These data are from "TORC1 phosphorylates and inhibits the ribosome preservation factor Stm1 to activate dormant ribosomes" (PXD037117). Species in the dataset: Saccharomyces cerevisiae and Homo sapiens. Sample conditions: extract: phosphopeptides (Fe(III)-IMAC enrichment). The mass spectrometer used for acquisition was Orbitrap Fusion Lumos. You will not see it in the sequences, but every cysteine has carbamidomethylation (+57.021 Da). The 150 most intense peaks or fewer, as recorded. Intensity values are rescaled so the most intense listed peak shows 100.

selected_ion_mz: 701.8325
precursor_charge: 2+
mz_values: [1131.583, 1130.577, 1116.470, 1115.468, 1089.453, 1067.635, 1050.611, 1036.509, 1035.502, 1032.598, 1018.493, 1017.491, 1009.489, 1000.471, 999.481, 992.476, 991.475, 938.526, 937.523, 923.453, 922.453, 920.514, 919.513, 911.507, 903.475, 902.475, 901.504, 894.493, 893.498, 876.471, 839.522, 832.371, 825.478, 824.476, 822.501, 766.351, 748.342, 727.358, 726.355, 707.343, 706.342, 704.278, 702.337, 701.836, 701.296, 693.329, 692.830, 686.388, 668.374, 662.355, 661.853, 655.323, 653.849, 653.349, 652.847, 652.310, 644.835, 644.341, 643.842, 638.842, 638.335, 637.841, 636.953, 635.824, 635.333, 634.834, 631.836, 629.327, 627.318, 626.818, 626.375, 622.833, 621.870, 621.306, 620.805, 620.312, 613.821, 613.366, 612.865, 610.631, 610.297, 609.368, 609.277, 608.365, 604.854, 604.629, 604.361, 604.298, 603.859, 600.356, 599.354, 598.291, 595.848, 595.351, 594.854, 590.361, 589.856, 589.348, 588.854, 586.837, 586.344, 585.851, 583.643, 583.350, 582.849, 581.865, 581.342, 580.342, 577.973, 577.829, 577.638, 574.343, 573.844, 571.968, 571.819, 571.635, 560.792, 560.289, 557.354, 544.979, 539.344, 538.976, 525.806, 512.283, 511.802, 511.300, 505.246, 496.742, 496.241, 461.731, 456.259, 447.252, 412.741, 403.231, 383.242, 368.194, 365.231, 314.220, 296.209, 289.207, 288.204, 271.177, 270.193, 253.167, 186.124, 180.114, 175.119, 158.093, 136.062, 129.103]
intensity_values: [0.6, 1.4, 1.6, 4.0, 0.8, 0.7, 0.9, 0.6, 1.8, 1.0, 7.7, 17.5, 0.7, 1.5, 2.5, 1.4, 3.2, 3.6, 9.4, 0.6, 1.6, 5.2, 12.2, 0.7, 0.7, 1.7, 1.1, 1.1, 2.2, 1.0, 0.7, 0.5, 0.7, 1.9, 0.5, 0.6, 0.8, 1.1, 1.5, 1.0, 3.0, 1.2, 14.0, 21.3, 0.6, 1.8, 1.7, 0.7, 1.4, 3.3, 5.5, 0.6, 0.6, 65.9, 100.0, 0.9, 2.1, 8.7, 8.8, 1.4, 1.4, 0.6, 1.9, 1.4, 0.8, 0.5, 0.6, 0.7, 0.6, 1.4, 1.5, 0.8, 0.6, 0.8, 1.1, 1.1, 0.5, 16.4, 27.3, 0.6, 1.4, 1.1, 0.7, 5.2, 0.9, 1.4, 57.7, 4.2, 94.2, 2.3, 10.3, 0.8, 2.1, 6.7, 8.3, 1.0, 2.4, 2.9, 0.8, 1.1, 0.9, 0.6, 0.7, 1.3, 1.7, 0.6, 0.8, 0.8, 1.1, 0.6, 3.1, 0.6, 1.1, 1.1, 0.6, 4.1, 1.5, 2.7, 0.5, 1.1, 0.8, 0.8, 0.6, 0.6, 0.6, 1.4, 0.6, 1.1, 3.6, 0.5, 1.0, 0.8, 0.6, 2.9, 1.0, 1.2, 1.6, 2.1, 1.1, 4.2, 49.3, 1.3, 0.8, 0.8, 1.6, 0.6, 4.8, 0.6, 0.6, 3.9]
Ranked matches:
  GKKS[+79.9663]RS[+79.9663]PVDLR (confidence 0.99)
Modified residues: phosphorylation on S4 and phosphorylation on S6 | Chemical formula: C52H97N19O22P2 | Calculated mass: 1401.6531 Da | Intensity explained: 48% | Cleavages seen: 8 of 10 | Precursor neutral mass: 1401.650 Da | Order taken from the database: G1-K2, P7-V8
Peaks accounted for: y1-NH3 158.093, y1 175.119, b2 186.124, y2-H2O 270.193, y2-NH3 271.177, y2 288.204, y2 M+1 289.207, b3-H2O 296.209, b3 314.220, b4-H3PO4 383.242, y3 403.231, y7-H3PO4(2+) 412.741, y7(2+) 461.731, y8-H3PO4(2+) 496.241, y8-H3PO4(2+) M+1 496.742, b5-H3PO4 539.344, y9-H3PO4(2+) 560.289, y9-H3PO4(2+) M+1 560.792, y5-H2O 581.342, y5 599.354, y5 M+1 600.356, y9(2+) 609.277, parent-H3PO4(2+) 652.847, parent-H3PO4(2+) M+1 653.349, parent-H3PO4(2+) M+2 653.849, y6-H3PO4 668.374, parent-H2O(2+) 692.830, parent-NH3(2+) 693.329, parent(2+) 701.836, parent(2+) M+1 702.337, b6-H3PO4 706.342, b6-H3PO4 M+1 707.343, y6-H2O 748.342, y6 766.351, y7-H3PO4 824.476, y7-H3PO4 M+1 825.478, y7 922.453, y7 M+1 923.453, y8-H3PO4 991.475, y8-H3PO4 M+1 992.476, b9-H3PO4 1017.491, b9-H3PO4 M+1 1018.493, y8 1089.453, b9 1115.468, b9 M+1 1116.470, b10-H3PO4 1130.577, b10-H3PO4 M+1 1131.583